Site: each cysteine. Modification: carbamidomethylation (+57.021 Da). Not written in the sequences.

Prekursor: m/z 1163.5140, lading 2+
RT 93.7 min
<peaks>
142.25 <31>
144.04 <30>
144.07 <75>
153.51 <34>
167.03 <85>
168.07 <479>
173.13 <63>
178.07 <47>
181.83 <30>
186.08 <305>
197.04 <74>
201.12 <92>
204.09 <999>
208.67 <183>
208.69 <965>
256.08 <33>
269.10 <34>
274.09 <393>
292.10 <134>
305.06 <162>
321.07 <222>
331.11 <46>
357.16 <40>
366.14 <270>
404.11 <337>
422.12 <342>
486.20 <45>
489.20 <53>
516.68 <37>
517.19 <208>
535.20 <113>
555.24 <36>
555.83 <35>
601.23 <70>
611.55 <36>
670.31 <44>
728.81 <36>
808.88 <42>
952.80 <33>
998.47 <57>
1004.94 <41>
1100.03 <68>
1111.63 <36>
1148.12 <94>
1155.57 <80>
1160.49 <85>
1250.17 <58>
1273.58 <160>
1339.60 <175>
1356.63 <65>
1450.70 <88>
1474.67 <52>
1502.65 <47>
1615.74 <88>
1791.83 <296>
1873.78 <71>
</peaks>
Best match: CCTLPEDQRLPCVEDYLSA
Reliability: 0.90
Competing matches: none in contention
Modified residues: only the fixed ones; Calculated mass: 2325.0076 Da; Precursor mass error: +2.5 ppm; Intensity explained: 26%; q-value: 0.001; Source protein: Albumin (Alb, P07724); Position in protein: 461-479; Cleavage: one end was not made by the enzyme; Residues whose order the peaks leave open: P5-D7, Q8-R9, P11-D15, Y16-A19
Peak annotations: 1450.70 y12, 1791.83 y15 +PED, 321.07 b2 +CC, 422.12 b3 +T, 535.20 b4 +L, 1160.49 b9, 1273.58 b10 +L, 1873.78 b15, 404.11 b3-H2O, 517.19 b4-H2O, 357.16 PCV internal, 486.20 PCVE internal, 601.23 PCVED internal

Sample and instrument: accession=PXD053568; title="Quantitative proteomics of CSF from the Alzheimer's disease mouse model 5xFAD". Taxon: Mus musculus. Conditions of this sample: material: cerebrospinal fluid. Digestion: trypsin. Tandem mass spectra were obtained on Q Exactive HF by means of HCD fragmentation.